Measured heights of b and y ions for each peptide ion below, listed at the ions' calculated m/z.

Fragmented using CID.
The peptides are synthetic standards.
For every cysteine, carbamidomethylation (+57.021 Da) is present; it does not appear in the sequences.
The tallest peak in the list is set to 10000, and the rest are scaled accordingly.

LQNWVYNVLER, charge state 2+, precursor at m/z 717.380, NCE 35
242.150 : 1620 <b2>
304.162 : 954 <y2>
356.193 : 1112 <b3>
397.214 : 17 <y6^2>
417.246 : 1946 <y3>
446.748 : 9 <y7^2>
516.314 : 785 <y4>
539.788 : 70 <y8^2>
542.272 : 1912 <b4>
596.809 : 878 <y9^2>
630.357 : 3071 <y5>
641.341 : 2435 <b5>
660.838 : 673 <y10^2>
793.420 : 10000 <y6>
804.404 : 801 <b6>
892.489 : 7402 <y7>
918.447 : 225 <b7>
1017.515 : 850 <b8>
1078.568 : 2988 <y8>
1130.599 : 765 <b9>
1192.611 : 8716 <y9>
1259.642 : 504 <b10>
1320.670 : 16 <y10>

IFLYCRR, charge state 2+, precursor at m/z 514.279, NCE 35
175.119 : 2942 <y1>
261.160 : 10000 <b2>
327.661 : 1440 <y4^2>
331.220 : 664 <y2>
374.244 : 2198 <b3>
384.203 : 4670 <y5^2>
457.737 : 6172 <y6^2>
491.251 : 1792 <y3>
537.307 : 237 <b4>
654.314 : 2170 <y4>
697.338 : 101 <b5>
767.398 : 2228 <y5>
853.439 : 5112 <b6>
914.466 : 312 <y6>

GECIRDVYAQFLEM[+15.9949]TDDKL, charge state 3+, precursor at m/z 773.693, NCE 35
260.197 : 247 <y2>
296.153 : 177 <y5^2>
308.647 : 22 <b5^2>
347.102 : 124 <b3>
366.161 : 103 <b6^2>
369.671 : 119 <y6^2>
375.224 : 544 <y3>
434.192 : 142 <y7^2>
460.186 : 467 <b4>
490.251 : 982 <y4>
490.734 : 982 <y8^2>
497.227 : 876 <b8^2>
532.745 : 884 <b9^2>
564.268 : 496 <y9^2>
591.298 : 1656 <y5>
596.774 : 2435 <b10^2>
616.287 : 666 <b5>
628.297 : 987 <y10^2>
663.816 : 665 <y11^2>
670.309 : 3870 <b11^2>
726.851 : 3328 <b12^2>
731.314 : 804 <b6>
738.334 : 2104 <y6>
745.348 : 2275 <y12^2>
791.372 : 1321 <b13^2>
830.383 : 1135 <b7>
852.395 : 261 <y14^2>
864.890 : 2737 <b14^2>
867.376 : 2522 <y7>
915.413 : 1625 <b15^2>
930.446 : 378 <y15^2>
972.927 : 3018 <b16^2>
980.461 : 2312 <y8>
986.988 : 552 <y16^2>
993.446 : 1184 <b8>
1030.440 : 6777 <b17^2>
1064.483 : 956 <b9>
1067.003 : 277 <y17^2>
1094.488 : 10000 <b18^2>
1127.529 : 1259 <y9>
1131.525 : 119 <y18^2>
1192.542 : 906 <b10>
1255.588 : 316 <y10>
1326.625 : 272 <y11>
1339.610 : 182 <b11>
1452.694 : 324 <b12>
1489.688 : 71 <y12>
1581.737 : 75 <b13>
1728.772 : 50 <b14>

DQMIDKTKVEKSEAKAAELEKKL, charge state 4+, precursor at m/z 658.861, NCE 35
210.811 : 168 <y5^3>
244.093 : 2094 <b2>
253.825 : 126 <y6^3>
259.171 : 69 <y4^2>
260.197 : 1077 <y2>
301.183 : 92 <y8^3>
315.713 : 168 <y5^2>
320.832 : 17 <b8^3>
353.855 : 179 <b9^3>
366.173 : 84 <b6^2>
375.133 : 1256 <b3>
380.234 : 286 <y6^2>
388.292 : 1445 <y3>
410.575 : 116 <y11^3>
415.753 : 775 <y7^2>
416.697 : 269 <b7^2>
439.567 : 573 <b11^3>
439.586 : 573 <y12^3>
451.271 : 780 <y8^2>
480.745 : 342 <b8^2>
482.284 : 538 <y13^3>
488.217 : 1053 <b4>
511.592 : 345 <b13^3>
515.319 : 899 <y9^2>
517.334 : 679 <y4>
525.298 : 458 <y14^3>
530.279 : 775 <b9^2>
535.271 : 364 <b14^3>
550.837 : 3264 <y10^2>
558.321 : 1610 <y15^3>
594.800 : 665 <b10^2>
601.019 : 1809 <y16^3>
601.649 : 4404 <b16^3>
603.244 : 2671 <b5>
625.328 : 498 <b17^3>
630.419 : 10000 <y5>
634.702 : 1553 <y17^3>
668.342 : 550 <b18^3>
677.400 : 2769 <y18^3>
702.364 : 695 <b12^2>
706.037 : 1224 <b19^3>
715.742 : 1365 <y19^3>
722.922 : 1659 <y13^2>
731.339 : 253 <b6>
749.051 : 3767 <b20^3>
753.437 : 9468 <y20^3>
759.461 : 2087 <y6>
766.885 : 2581 <b13^2>
787.443 : 1669 <y14^2>
791.749 : 6230 <b21^3>
802.403 : 1498 <b14^2>
830.498 : 1465 <y7>
832.387 : 961 <b7>
834.448 : 2695 <b22^3>
836.978 : 1237 <y15^2>
866.451 : 2617 <b15^2>
901.535 : 1943 <y8>
937.488 : 540 <b17^2>
951.549 : 556 <y17^2>
960.482 : 732 <b8>
1002.009 : 1649 <b18^2>
1015.596 : 288 <y18^2>
1029.630 : 257 <y9>
1058.551 : 407 <b19^2>
1059.550 : 479 <b9>
1100.667 : 103 <y10>
1123.073 : 1547 <b20^2>
1129.652 : 84 <y20^2>
1188.593 : 374 <b10>
1229.710 : 36 <y11>
1316.688 : 54 <b11>
1316.742 : 54 <y12>
1532.762 : 24 <b13>

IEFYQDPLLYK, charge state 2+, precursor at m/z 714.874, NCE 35
243.134 : 2991 <b2>
310.176 : 1550 <y2>
317.202 : 30 <y5^2>
390.202 : 1577 <b3>
423.260 : 699 <y3>
438.745 : 80 <y7^2>
520.277 : 224 <y8^2>
536.344 : 125 <y4>
553.266 : 882 <b4>
593.811 : 7153 <y9^2>
633.397 : 3770 <y5>
658.332 : 378 <y10^2>
681.324 : 1322 <b5>
748.424 : 4519 <y6>
796.351 : 1592 <b6>
876.483 : 5562 <y7>
893.404 : 64 <b7>
1006.488 : 638 <b8>
1039.546 : 4529 <y8>
1119.572 : 2278 <b9>
1186.614 : 10000 <y9>
1282.635 : 1218 <b10>
1315.657 : 320 <y10>

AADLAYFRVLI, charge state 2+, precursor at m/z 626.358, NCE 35
245.186 : 706 <y2>
258.108 : 471 <b3>
324.216 : 10 <y5^2>
344.254 : 238 <y3>
371.193 : 555 <b4>
405.747 : 9 <y6^2>
441.266 : 47 <y7^2>
442.230 : 1685 <b5>
454.735 : 673 <b8^2>
497.808 : 45 <y8^2>
500.355 : 1047 <y4>
504.269 : 3384 <b9^2>
555.321 : 152 <y9^2>
560.811 : 10000 <b10^2>
590.840 : 36 <y10^2>
605.293 : 1289 <b6>
647.424 : 2096 <y5>
752.361 : 641 <b7>
810.487 : 3601 <y6>
881.524 : 1653 <y7>
908.462 : 1198 <b8>
994.608 : 178 <y8>
1007.531 : 6260 <b9>
1109.635 : 104 <y9>
1120.615 : 1246 <b10>

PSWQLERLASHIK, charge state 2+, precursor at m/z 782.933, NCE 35
260.197 : 370 <y2>
371.171 : 179 <b3>
397.256 : 463 <y3>
449.233 : 368 <b7^2>
477.280 : 41 <y8^2>
484.288 : 1318 <y4>
499.230 : 476 <b4>
541.293 : 345 <b9^2>
555.325 : 658 <y5>
584.809 : 388 <b10^2>
612.314 : 304 <b5>
653.339 : 10000 <b11^2>
668.409 : 570 <y6>
690.891 : 1459 <y11^2>
709.881 : 7607 <b12^2>
734.407 : 1154 <y12^2>
741.357 : 597 <b6>
824.510 : 1482 <y7>
897.458 : 870 <b7>
953.553 : 686 <y8>
1010.542 : 806 <b8>
1066.637 : 785 <y9>
1081.579 : 3894 <b9>
1168.611 : 2830 <b10>
1194.695 : 434 <y10>
1305.670 : 2070 <b11>
1380.775 : 28 <y11>
1418.754 : 386 <b12>
1467.807 : 83 <y12>